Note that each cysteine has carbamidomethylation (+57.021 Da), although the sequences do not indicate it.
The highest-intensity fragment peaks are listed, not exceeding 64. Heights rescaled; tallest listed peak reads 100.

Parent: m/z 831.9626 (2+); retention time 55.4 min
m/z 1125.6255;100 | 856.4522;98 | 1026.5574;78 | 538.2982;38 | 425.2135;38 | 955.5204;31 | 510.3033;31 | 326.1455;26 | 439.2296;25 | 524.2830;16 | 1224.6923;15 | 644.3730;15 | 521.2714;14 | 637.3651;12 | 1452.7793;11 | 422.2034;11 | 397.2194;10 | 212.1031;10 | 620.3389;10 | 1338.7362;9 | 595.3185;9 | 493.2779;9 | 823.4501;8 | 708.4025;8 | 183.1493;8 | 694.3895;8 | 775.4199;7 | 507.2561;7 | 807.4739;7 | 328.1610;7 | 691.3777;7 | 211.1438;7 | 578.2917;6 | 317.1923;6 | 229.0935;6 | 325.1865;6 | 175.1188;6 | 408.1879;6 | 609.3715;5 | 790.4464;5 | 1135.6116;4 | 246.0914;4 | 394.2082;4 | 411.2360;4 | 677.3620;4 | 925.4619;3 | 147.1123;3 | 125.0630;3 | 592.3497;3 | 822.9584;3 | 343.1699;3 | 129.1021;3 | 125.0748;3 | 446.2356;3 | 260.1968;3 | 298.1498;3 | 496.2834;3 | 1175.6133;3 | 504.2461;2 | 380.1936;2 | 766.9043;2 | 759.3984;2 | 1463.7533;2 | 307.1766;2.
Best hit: LPNNVVAVPDVVEAAR
Confidence: near certain
Modified residues: none | Molecular formula: C73H123N21O23 | Calculated monoisotopic mass: 1661.9101 Da | Precursor mass error: +0.3 ppm | Bonds covered: 13 of 15 | Observed mass: 1661.911 Da | Stretches of unproven order: none
Peaks accounted for:
- y1, 175.12
- y3, 317.19
- y4, 446.24
- y6, 644.37
- y7, 759.40
- y8, 856.45
- y9, 955.52
- y10, 1026.56
- y11, 1125.63
- y12, 1224.69
- y13, 1338.74
- y14, 1452.78
- y15(2+), 775.42
- b2, 211.14
- b3, 325.19
- b4, 439.23
- b5, 538.30
- b6, 637.37
- b7, 708.40
- b8, 807.47
- y15-17(2+), 766.90
- b3-18, 307.18
- b4-17, 422.20
- b5-17, 521.27
- b6-17, 620.34
- b7-17, 691.38
- b8-17, 790.45
- a2, 183.15
- a4, 411.24
- a5, 510.30
- a6, 609.37
- parent-18(2+), 822.96
- parent-17(2+), 823.45
- internal PN, 212.10
- internal NN, 229.09
- internal PNN, 326.15
- internal NNV, 328.16
- internal PNNV, 425.21
- internal PNNVV, 524.28
- internal PNNVVA, 595.32

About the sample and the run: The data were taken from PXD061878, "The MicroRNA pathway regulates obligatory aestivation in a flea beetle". Sample species: Psylliodes chrysocephalus. Conditions of this sample: material: whole body, adult females (pool of 4). Digestion protease: trypsin. These are HCD spectra acquired on Q Exactive.